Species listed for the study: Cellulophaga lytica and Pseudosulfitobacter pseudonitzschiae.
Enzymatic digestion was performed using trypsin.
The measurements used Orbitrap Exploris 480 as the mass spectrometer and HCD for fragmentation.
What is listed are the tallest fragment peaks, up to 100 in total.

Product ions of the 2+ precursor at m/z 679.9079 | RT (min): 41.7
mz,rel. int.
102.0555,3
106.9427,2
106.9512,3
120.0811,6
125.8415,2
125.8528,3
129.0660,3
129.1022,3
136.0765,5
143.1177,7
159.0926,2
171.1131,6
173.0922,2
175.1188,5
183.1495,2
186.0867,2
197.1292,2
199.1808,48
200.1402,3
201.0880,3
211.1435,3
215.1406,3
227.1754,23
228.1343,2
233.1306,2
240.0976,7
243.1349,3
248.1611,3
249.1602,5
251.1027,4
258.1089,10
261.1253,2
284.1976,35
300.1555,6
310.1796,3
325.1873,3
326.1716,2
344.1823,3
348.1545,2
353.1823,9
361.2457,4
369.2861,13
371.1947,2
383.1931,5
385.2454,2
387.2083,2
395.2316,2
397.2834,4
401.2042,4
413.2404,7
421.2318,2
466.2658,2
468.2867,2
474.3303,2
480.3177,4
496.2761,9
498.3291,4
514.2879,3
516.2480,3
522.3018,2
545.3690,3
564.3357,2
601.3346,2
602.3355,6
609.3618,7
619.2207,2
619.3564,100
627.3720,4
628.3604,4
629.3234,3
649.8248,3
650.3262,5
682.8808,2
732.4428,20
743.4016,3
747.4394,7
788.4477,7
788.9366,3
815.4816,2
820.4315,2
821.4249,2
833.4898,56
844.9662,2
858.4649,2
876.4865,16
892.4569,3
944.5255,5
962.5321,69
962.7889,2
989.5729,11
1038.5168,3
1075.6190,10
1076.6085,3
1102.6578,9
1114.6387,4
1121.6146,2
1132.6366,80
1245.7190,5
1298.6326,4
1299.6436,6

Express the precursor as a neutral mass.
1357.801 Da [(m/z − 1.00728) × 2].

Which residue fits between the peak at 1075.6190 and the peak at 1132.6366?
Spacing 57.0176 -> glycine (G), residue mass 57.0215.

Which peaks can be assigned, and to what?
175.1188,y1
522.3018,y4
619.3564,y5
732.4428,y6
833.4898,y7
962.5321,y8
1075.6190,y9
1132.6366,y10
1245.7190,y11
227.1754,b2
284.1976,b3
397.2834,b4
627.3720,b6
602.3355,y5-17
815.4816,y7-18
944.5255,y8-18
609.3618,b6-18
199.1808,a2
369.2861,a4
143.1177,int. LG-28
171.1131,int. LG
183.1495,int. IP-28
197.1292,int. TI-18
211.1435,int. IP
215.1406,int. TI
243.1349,int. LE
300.1555,int. GLE
326.1716,int. LET-18
344.1823,int. LET
401.2042,int. GLET
413.2404,int. LGLE
102.0555,imm E
136.0765,imm Y

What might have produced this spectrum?
LLGLETIPAYIR
Est. probability: 0.99